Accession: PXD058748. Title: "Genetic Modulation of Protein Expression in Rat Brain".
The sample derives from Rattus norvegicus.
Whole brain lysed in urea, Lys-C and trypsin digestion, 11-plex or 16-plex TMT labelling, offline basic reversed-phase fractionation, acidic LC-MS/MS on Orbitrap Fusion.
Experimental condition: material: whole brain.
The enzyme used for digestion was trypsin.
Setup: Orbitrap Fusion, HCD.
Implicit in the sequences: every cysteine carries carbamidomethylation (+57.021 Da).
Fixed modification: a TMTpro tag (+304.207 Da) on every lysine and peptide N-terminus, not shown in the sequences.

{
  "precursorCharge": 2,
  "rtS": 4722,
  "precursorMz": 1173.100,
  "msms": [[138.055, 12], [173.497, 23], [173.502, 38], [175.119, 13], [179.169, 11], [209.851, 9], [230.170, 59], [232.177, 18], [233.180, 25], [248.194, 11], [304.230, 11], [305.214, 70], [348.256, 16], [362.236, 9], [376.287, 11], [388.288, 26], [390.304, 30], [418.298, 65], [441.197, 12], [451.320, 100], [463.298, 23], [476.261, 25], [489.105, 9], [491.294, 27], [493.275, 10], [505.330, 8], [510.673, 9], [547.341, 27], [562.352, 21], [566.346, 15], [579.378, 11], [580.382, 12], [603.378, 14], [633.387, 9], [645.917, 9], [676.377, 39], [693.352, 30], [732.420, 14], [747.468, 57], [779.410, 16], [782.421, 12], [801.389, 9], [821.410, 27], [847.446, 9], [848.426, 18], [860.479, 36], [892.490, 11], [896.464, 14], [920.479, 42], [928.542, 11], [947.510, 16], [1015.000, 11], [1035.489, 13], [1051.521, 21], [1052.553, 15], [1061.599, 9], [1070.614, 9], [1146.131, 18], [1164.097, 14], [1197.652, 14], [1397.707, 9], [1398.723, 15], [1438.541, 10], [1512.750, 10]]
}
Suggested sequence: WSDQVMLEGVNSEDK
Reliability: 99%
Modified residues: only the fixed ones
Elemental formula: C89[13C]14H163N21[15N]4O34S
Theoretical neutral mass: 2344.1866 Da
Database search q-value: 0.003
Neutral mass: 2344.185 Da
Order not shown by the fragments: S2-D3, L7-E8, G9-V10, S12-E13
Peak identities:
m/z 451.320: y1
m/z 566.346: y2
m/z 782.421: y4
m/z 896.464: y5
m/z 1052.553: y7
m/z 491.294: b1
m/z 693.352: b3
m/z 821.410: b4
m/z 920.479: b5
m/z 1051.521: b6
m/z 463.298: a1
m/z 892.490: a5
m/z 1164.097: precursor-H2O++
m/z 305.214: tag ion